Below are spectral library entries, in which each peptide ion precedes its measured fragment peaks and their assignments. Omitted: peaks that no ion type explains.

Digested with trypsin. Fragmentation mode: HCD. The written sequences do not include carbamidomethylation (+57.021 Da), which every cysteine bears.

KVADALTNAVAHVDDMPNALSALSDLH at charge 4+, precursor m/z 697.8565
826.411 : 1000 <b16²⁺>
760.891 : 956 <b15²⁺>
742.376 : 785 <y7>
212.103 : 536 <PN internal>
932.463 : 450 <b18²⁺ iso1>
269.161 : 338 <y2>
931.954 : 326 <b18²⁺>
584.307 : 323 <y5>
655.341 : 300 <y6>
967.471 : 280 <b19²⁺>
286.140 : 279 <VAD internal>
471.225 : 272 <y4>
467.187 : 216 <HVDD internal>
357.178 : 184 <VADA internal>
855.458 : 159 <y8>
258.109 : 141 <ADA internal>
724.367 : 136 <y7-H2O>
703.377 : 132 <b14²⁺>
384.189 : 125 <y3>
283.140 : 122 <PNA internal>
211.145 : 92 <b2-NH3>
645.321 : 82 <b19³⁺>
566.298 : 78 <y5-H2O>
Confidence: 0.99

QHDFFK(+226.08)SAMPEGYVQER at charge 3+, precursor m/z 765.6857
977.471 : 1000 <y8>
751.374 : 291 <y6>
489.239 : 268 <y8²⁺>
549.746 : 184 <b7-H2O²⁺>
880.420 : 150 <y7>
675.292 : 150 <b5>
515.237 : 149 <b6²⁺>
1108.510 : 118 <y9>
175.119 : 88 <y1>
658.266 : 73 <b5-NH3>
1187.527 : 70 <b8>
511.198 : 63 <b4-NH3>
657.278 : 59 <b5-H2O>
585.265 : 57 <b8-H2O²⁺>
1170.526 : 54 <b8-H2O iso1>
1029.459 : 53 <b6>
531.289 : 51 <y4>
1169.520 : 51 <b8-H2O>
1318.565 : 48 <b9>
1179.549 : 47 <y10>
1266.580 : 47 <y11>
528.228 : 46 <b4>
506.235 : 42 <b6-H2O²⁺>
432.220 : 42 <y3>
506.727 : 41 <b6-NH3²⁺>
554.757 : 36 <y9²⁺>
694.346 : 34 <y5>
1012.433 : 34 <b6-NH3>
249.099 : 32 <b2-NH3>
381.154 : 31 <b3>
960.445 : 31 <y8-NH3>
558.751 : 30 <b7²⁺>
Confidence: 0.90

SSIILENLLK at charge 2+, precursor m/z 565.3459
729.453 : 1000 <y6>
842.537 : 785 <y7>
270.146 : 613 <b3-H2O>
147.113 : 459 <y1>
199.181 : 411 <II-CO internal>
616.371 : 358 <y5>
129.102 : 303 <y1-H2O>
260.197 : 293 <y2>
288.156 : 240 <b3>
147.077 : 214 <a2>
357.178 : 209 <LEN internal>
173.130 : 192 <SI-CO internal>
487.328 : 185 <y4>
130.087 : 175 <y1-NH3>
470.266 : 172 <ILEN internal>
175.072 : 170 <b2>
201.124 : 153 <SI internal>
227.176 : 148 <II internal>
955.618 : 86 <y8>
356.218 : 74 <ILE internal>
260.165 : 73 <a3>
228.136 : 70 <NL internal>
401.242 : 65 <b4>
373.285 : 65 <y3>
Confidence: 0.99

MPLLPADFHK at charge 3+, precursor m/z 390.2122
714.356 : 1000 <y6>
284.171 : 542 <y2>
324.229 : 505 <PLL internal>
357.682 : 491 <y6²⁺>
147.113 : 475 <y1>
129.103 : 437 <y1-H2O>
342.185 : 342 <b3>
455.267 : 301 <b4>
431.242 : 291 <y3>
827.449 : 289 <y7>
617.306 : 282 <y5>
266.161 : 271 <y2-H2O>
568.252 : 230 <PADFH internal>
216.124 : 230 <y3²⁺>
348.677 : 203 <y6-H2O²⁺>
546.270 : 180 <y4>
346.530 : 176 <y9³⁺>
130.087 : 166 <y1-NH3>
940.524 : 152 <y8>
696.347 : 136 <y6-H2O>
Confidence: 0.99